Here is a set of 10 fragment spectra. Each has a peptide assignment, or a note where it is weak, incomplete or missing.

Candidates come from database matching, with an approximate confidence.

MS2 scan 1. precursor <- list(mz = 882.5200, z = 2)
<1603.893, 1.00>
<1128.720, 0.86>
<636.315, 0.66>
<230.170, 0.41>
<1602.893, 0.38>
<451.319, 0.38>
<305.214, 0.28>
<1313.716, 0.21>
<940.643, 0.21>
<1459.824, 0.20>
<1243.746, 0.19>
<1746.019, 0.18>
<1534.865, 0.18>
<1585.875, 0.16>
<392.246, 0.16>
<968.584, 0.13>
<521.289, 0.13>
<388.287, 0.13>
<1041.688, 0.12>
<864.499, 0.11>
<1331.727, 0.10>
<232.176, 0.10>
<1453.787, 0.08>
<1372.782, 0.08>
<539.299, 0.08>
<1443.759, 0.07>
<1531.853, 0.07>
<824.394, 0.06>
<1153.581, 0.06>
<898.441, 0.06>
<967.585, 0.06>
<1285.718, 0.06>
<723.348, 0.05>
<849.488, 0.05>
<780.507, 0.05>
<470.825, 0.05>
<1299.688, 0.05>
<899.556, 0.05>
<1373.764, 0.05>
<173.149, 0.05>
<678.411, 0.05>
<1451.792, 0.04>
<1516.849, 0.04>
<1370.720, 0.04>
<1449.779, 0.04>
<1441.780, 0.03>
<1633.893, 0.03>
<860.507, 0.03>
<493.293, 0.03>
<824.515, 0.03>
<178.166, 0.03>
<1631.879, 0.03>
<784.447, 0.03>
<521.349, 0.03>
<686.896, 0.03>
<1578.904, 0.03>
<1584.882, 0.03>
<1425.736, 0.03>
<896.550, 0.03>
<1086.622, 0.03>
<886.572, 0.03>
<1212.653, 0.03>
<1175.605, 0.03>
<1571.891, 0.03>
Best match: [TMTpro]-SEN[Deamidated]STGK[TMTpro]K[TMTpro]
Estimated probability: 0.99
Precursor mass error: +0.4 ppm | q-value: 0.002 | Protein: Atypical kinase COQ8A, mitochondrial (Coq8a, Q60936)
Ion assignments: 451.32: y1, 940.64: y3, 1041.69: y4, 521.35: y4^2+, 1128.72: y5, 1243.75: y6, 1372.78: y7, 686.90: y7^2+, 392.25: b1, 521.29: b2, 636.32: b3, 723.35: b4, 824.39: b5, 1313.72: b7, 493.29: a2, 1285.72: a7, 678.41: int. STGK[TMTpro], 305.21: whole tag

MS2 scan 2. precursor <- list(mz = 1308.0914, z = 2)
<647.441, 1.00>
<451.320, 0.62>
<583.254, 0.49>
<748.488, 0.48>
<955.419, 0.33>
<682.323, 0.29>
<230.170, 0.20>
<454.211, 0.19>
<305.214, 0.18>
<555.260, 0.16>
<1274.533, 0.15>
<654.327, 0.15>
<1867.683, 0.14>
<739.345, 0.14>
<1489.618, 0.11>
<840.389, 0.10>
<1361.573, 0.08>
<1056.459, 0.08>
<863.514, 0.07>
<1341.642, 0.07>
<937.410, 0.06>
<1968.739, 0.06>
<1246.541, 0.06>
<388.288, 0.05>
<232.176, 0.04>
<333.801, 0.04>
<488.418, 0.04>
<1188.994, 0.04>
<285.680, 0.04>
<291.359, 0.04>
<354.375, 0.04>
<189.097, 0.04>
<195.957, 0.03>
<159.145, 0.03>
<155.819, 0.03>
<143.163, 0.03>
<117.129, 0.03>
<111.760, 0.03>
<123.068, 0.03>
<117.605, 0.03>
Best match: [+304.2071]-C[+45.9877]EVGTDTW[+31.9898]SQC[+45.9877]NDTPVK[+304.2071]
Estimated probability: 0.40
Ion assignments: 451.32: y1, 647.44: y3, 748.49: y4, 863.51: y5, 1341.64: y9, 454.21: b1, 583.25: b2, 682.32: b3, 739.35: b4, 840.39: b5, 955.42: b6, 1056.46: b7, 1274.53: b8, 1361.57: b9, 1489.62: b10, 1867.68: b13, 1968.74: b14, 937.41: b6-H2O, 555.26: a2, 654.33: a3, 1246.54: a8, 305.21: whole tag

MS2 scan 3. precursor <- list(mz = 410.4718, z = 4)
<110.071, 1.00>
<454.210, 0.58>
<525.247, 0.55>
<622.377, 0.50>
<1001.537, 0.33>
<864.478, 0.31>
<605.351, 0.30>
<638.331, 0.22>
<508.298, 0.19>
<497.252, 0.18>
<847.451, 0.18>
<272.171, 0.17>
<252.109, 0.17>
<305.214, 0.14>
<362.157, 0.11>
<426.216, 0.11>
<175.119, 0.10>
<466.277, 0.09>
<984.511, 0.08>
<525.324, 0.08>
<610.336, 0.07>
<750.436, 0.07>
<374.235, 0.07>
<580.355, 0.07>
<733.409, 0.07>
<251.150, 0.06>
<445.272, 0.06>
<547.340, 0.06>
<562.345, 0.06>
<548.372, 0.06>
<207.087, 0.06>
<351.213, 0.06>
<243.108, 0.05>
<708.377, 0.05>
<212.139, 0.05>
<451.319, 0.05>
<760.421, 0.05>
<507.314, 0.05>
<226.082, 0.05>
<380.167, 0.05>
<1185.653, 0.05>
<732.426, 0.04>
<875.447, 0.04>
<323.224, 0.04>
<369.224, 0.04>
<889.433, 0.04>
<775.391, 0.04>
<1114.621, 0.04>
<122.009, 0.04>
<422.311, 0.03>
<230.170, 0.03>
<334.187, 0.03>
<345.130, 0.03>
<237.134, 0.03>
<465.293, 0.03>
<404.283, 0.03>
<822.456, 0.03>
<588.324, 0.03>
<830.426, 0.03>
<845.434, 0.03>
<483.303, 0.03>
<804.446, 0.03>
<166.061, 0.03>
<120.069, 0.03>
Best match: [+304.2071]-C[+45.9877]ALHNQPPRPR
Estimated probability: 0.90
Protein: Ubiquitin-like modifier-activating enzyme 1 (Uba1, Q02053)
Ion assignments: 175.12: y1, 272.17: y2, 525.32: y4, 622.38: y5, 750.44: y6, 864.48: y7, 1001.54: y8, 1114.62: y9, 1185.65: y10, 454.21: b1, 525.25: b2, 638.33: b3, 775.39: b4, 889.43: b5, 507.31: y4-H2O, 508.30: y4-NH3, 605.35: y5-NH3, 733.41: y6-NH3, 847.45: y7-NH3, 984.51: y8-NH3, 426.22: a1, 497.25: a2, 610.34: a3, 243.11: int. NQ, 251.15: int. LH, 252.11: int. HN, 351.21: int. PPR, 380.17: int. HNQ, 110.07: H immonium, 305.21: whole tag

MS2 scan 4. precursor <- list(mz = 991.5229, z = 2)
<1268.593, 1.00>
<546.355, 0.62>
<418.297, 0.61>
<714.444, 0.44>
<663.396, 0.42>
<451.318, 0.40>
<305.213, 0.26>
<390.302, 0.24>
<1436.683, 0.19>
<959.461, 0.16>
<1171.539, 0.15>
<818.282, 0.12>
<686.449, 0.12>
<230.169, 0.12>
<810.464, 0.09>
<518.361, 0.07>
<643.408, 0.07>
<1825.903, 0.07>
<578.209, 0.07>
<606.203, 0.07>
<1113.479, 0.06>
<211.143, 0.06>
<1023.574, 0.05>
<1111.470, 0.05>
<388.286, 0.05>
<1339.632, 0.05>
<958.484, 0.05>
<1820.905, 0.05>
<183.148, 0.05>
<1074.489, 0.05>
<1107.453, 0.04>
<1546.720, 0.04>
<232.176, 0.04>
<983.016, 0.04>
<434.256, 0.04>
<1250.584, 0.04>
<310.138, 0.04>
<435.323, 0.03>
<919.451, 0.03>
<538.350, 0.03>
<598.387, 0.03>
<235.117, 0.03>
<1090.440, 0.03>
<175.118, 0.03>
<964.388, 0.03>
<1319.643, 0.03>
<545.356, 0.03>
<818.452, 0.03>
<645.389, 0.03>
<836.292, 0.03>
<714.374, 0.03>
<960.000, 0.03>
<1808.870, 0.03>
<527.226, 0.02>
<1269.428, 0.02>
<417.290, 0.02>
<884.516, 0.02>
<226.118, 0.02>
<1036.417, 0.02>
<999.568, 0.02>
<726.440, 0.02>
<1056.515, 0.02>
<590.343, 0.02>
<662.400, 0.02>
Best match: [+304.2071]-IQPAPPDC[+45.9877]FPDK[+304.2071]
Estimated probability: 0.90
Protein: Filamin-C (Flnc, Q8VHX6)
Ion assignments: 451.32: y1, 663.40: y3, 810.46: y4, 959.46: y5, 1074.49: y6, 1171.54: y7, 1268.59: y8, 1339.63: y9, 1436.68: y10, 418.30: b1, 546.36: b2, 643.41: b3, 714.44: b4, 1023.57: b7, 1319.64: b9, 645.39: y3-H2O, 1250.58: y8-H2O, 1546.72: y11-H2O, 390.30: a1, 518.36: a2, 686.45: a4, 226.12: int. QP, 310.14: int. PPD, 606.20: int. PPDC[+45.9877]F, 305.21: whole tag

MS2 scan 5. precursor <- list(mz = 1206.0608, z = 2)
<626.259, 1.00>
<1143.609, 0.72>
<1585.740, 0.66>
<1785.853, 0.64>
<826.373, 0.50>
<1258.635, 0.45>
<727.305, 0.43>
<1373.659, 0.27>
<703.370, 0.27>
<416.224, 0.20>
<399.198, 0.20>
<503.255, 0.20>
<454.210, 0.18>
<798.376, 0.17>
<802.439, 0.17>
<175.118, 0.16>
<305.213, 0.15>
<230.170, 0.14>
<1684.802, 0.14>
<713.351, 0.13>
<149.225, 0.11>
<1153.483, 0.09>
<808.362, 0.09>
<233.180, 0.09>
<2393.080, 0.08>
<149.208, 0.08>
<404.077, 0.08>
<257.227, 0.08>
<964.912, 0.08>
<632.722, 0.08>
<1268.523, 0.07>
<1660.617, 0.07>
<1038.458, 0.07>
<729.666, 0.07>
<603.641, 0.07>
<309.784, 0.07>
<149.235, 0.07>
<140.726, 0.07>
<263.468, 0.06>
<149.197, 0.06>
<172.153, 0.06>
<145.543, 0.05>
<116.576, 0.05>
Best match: [+304.2071]-C[+45.9877]GN[+0.9840]TVPDDDNQVVSLSPGSR
Estimated probability: 0.90
Protein: Laminin subunit beta-1 (Lamb1, P02469)
Ion assignments: 175.12: y1, 416.22: y4, 503.26: y5, 703.37: y7, 802.44: y8, 1143.61: y11, 1258.64: y12, 1373.66: y13, 1585.74: y15, 1684.80: y16, 1785.85: y17, 454.21: b1, 626.26: b3, 727.31: b4, 826.37: b5, 1038.46: b7, 1153.48: b8, 399.20: y4-NH3, 808.36: b5-H2O, 798.38: a5, 305.21: whole tag

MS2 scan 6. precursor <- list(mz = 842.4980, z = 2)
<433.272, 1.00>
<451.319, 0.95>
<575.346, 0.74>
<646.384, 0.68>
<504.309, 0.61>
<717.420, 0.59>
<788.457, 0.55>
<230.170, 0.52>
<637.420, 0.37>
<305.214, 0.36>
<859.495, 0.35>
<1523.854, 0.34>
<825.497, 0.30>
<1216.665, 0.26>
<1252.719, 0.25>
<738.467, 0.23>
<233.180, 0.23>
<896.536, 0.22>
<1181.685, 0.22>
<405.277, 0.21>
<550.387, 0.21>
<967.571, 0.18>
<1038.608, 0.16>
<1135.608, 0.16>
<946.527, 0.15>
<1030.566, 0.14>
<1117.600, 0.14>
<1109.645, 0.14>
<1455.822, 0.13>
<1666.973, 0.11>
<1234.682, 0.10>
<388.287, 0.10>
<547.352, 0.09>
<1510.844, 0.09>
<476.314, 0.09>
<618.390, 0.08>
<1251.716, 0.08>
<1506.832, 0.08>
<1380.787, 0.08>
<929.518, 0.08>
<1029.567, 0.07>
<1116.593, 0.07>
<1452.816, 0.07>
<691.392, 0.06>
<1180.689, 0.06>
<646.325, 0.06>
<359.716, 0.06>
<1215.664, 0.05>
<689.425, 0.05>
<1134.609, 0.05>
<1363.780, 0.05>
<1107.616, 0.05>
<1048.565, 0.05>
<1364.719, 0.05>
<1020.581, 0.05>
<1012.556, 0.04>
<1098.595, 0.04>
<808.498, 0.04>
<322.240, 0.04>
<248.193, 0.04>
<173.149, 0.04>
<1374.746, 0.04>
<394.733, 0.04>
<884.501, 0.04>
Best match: [TMTpro]-QAAAAAASTSVK[TMTpro]
Estimated probability: 0.99
Precursor mass error: +0.1 ppm | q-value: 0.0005 | Protein: NADH dehydrogenase [ubiquinone] 1 alpha subcomplex subunit 6 (Ndufa6, Q9CQZ5)
Ion assignments: 451.32: y1, 550.39: y2, 637.42: y3, 738.47: y4, 825.50: y5, 896.54: y6, 967.57: y7, 1038.61: y8, 1109.65: y9, 1180.69: y10, 1251.72: y11, 433.27: b1, 504.31: b2, 575.35: b3, 646.38: b4, 717.42: b5, 788.46: b6, 859.50: b7, 946.53: b8, 1134.61: b10, 1029.57: b9-H2O, 1116.59: b10-H2O, 1215.66: b11-H2O, 405.28: a1, 476.31: a2, 547.35: a3, 618.39: a4, 689.43: a5, 305.21: whole tag

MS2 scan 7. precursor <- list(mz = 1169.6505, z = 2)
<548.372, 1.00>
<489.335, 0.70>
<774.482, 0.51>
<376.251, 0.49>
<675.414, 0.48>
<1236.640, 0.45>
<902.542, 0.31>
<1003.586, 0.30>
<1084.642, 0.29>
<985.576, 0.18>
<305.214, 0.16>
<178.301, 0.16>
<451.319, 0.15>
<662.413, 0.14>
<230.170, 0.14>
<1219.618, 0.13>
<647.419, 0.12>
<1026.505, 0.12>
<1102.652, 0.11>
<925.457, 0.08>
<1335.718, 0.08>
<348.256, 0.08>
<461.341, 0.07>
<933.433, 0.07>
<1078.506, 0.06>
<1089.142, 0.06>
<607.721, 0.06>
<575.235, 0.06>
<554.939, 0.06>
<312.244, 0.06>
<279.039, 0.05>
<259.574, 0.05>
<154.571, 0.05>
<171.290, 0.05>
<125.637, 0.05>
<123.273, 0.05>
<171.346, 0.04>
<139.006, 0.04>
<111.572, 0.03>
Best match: [+304.2071]-AIWVQTVPLTC[+45.9877]NNPK[+304.2071]
Estimated probability: 0.90
Protein: Murinoglobulin-1 (Mug1, P28665)
Ion assignments: 451.32: y1, 548.37: y2, 662.41: y3, 925.46: y5, 1026.51: y6, 1236.64: y8, 1335.72: y9, 376.25: b1, 489.34: b2, 675.41: b3, 774.48: b4, 902.54: b5, 1003.59: b6, 1102.65: b7, 1219.62: y8-NH3, 985.58: b6-H2O, 1084.64: b7-H2O, 348.26: a1, 461.34: a2, 647.42: a3, 305.21: whole tag

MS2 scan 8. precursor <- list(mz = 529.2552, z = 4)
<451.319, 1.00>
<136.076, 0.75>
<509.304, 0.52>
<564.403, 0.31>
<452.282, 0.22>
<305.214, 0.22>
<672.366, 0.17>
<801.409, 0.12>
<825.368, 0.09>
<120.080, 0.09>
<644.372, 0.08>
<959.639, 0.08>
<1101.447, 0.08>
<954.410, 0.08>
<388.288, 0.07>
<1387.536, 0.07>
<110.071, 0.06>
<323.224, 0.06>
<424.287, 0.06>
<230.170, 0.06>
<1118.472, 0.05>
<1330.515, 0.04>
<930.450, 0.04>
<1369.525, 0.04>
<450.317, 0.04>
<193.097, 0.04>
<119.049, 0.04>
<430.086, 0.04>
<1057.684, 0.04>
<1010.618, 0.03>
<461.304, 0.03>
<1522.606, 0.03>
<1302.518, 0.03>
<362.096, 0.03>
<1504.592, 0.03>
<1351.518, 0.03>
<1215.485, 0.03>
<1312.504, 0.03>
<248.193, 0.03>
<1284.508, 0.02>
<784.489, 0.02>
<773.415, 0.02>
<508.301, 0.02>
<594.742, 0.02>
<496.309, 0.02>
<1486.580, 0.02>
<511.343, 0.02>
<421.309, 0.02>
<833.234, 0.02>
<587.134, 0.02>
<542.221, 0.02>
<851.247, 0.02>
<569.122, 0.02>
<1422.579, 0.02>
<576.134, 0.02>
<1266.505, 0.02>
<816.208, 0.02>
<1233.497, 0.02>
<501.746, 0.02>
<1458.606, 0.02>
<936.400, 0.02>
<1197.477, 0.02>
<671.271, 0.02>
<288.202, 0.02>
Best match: [TMTpro]-FGYEEM[Oxidation]DNGYLK[TMTpro] with an aluminium ion in place of three protons (+23.958 Da) (unlocalised)
Estimated probability: 0.90
Ion assignments: 451.32: y1, 564.40: y2, 784.49: y4, 452.28: b1, 509.30: b2, 672.37: b3, 801.41: b4, 954.41: b5, 1101.45: b6, 1330.52: b8, 1387.54: b9, 936.40: b5-H2O, 1312.50: b8-H2O, 1369.53: b9-H2O, 424.29: a1, 644.37: a3, 773.42: a4, 1302.52: a8, 430.09: int. EE[Cation:Al]M[Oxidation], 120.08: F immonium, 136.08: Y immonium, 305.21: whole tag

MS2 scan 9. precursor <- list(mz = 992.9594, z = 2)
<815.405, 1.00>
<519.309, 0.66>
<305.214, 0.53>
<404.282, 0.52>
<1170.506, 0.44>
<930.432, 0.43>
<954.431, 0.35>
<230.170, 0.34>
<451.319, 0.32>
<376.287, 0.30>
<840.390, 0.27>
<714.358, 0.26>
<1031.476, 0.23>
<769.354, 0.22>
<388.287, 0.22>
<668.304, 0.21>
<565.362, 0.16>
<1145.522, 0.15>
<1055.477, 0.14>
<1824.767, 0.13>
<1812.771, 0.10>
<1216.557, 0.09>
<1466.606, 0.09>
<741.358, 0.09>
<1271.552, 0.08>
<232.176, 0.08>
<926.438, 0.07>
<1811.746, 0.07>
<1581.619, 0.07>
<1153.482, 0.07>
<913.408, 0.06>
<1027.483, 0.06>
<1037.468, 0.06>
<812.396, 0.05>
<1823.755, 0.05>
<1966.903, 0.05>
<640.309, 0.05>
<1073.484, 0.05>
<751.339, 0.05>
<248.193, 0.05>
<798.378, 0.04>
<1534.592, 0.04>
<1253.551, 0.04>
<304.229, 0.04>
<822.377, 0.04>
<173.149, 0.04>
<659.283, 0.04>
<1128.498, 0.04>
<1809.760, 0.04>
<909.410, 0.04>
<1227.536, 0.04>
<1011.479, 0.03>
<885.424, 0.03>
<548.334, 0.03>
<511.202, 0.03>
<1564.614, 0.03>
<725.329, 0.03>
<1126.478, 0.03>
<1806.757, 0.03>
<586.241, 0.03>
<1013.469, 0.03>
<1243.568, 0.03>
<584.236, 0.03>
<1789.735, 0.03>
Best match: [+304.2071]-VDC[+45.9877]TANTN[+0.9840]TC[+45.9877]NK[+304.2071]
Estimated probability: 0.90
Protein: Protein disulfide-isomerase A3 (Pdia3, P27773)
Ion assignments: 451.32: y1, 565.36: y2, 714.36: y3, 815.41: y4, 930.43: y5, 1031.48: y6, 1145.52: y7, 1216.56: y8, 1466.61: y10, 1581.62: y11, 404.28: b1, 519.31: b2, 668.30: b3, 769.35: b4, 840.39: b5, 954.43: b6, 1055.48: b7, 1170.51: b8, 1271.55: b9, 1534.59: b11, 548.33: y2-NH3, 798.38: y4-NH3, 913.41: y5-NH3, 1013.47: y6-H2O, 1128.50: y7-NH3, 1564.61: y11-NH3, 751.34: b4-H2O, 822.38: b5-H2O, 1037.47: b7-H2O, 1153.48: b8-NH3, 1253.55: b9-H2O, 376.29: a1, 640.31: a3, 741.36: a4, 812.40: a5, 926.44: a6, 1027.48: a7, 305.21: whole tag

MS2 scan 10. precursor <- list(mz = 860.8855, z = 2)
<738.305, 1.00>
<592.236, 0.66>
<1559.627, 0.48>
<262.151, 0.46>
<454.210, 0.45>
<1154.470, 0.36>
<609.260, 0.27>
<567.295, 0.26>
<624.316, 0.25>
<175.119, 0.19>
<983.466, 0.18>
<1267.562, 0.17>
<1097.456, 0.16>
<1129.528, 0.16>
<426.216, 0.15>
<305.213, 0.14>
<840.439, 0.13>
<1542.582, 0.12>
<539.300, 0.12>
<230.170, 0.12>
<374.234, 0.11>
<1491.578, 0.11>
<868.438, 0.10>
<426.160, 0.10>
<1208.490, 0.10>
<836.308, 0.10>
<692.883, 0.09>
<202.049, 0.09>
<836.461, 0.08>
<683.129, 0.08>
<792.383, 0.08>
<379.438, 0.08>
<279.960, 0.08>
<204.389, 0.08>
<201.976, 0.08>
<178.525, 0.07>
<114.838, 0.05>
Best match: [+304.2071]-C[+45.9877]LGPFDEW[+31.9898]ESR
Estimated probability: 0.40
Ion assignments: 175.12: y1, 262.15: y2, 609.26: y4, 738.31: y5, 1097.46: y8, 1154.47: y9, 1267.56: y10, 454.21: b1, 567.30: b2, 624.32: b3, 868.44: b5, 983.47: b6, 592.24: y4-NH3, 836.31: y6-NH3, 426.22: a1, 539.30: a2, 840.44: a5, 305.21: whole tag

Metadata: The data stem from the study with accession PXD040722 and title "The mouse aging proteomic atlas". The biological material was derived from Mus musculus. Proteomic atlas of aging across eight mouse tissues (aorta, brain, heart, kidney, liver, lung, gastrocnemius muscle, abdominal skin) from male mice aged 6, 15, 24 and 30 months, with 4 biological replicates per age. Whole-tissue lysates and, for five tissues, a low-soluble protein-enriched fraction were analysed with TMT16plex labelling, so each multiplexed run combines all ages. Cleaved with trypsin. The mass spectrometer used for acquisition was Orbitrap Fusion Lumos.